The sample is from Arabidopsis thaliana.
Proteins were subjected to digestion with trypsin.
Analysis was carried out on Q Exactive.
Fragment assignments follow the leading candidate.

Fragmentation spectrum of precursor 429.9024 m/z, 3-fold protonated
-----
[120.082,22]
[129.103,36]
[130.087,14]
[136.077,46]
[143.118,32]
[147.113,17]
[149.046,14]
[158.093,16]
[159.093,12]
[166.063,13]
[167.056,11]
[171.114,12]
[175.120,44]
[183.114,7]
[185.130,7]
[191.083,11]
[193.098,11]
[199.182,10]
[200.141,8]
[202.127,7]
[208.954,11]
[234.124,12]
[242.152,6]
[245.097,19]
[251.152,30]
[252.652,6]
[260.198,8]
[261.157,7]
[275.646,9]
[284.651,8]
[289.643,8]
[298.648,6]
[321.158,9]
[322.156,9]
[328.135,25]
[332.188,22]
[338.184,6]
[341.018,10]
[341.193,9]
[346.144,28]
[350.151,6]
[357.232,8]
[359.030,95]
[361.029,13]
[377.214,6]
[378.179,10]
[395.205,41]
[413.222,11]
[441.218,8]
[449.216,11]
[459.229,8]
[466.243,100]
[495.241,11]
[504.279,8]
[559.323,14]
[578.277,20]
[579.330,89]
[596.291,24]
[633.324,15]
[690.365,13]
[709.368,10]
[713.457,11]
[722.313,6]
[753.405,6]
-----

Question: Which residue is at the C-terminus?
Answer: R (arginine).

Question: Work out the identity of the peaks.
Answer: 175.120 is y1; 338.184 is y2; 395.205 is y3; 466.243 is y4; 579.330 is y5; 251.152 is b2; 495.241 is b4; 596.291 is b5; 298.648 is b5^2; 709.368 is b6; 158.093 is y1-NH3; 321.158 is y2-NH3; 378.179 is y3-NH3; 449.216 is y4-NH3; 578.277 is b5-H2O; 289.643 is b5-H2O^2; 185.130 is int. IA; 242.152 is int. IAG; 245.097 is int. PM[+15.9949]; 328.135 is int. PM[+15.9949]T-H2O; 346.144 is int. PM[+15.9949]T; 459.229 is int. PM[+15.9949]TI; 136.077 is imm(Y)

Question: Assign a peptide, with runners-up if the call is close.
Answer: IHPM[+15.9949]TIIAGYR [99%]

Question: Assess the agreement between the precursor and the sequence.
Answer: The error is +3.8 ppm, given a calculated m/z of 429.9008.

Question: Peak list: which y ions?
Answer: y1, y2, y3, y4 and y5.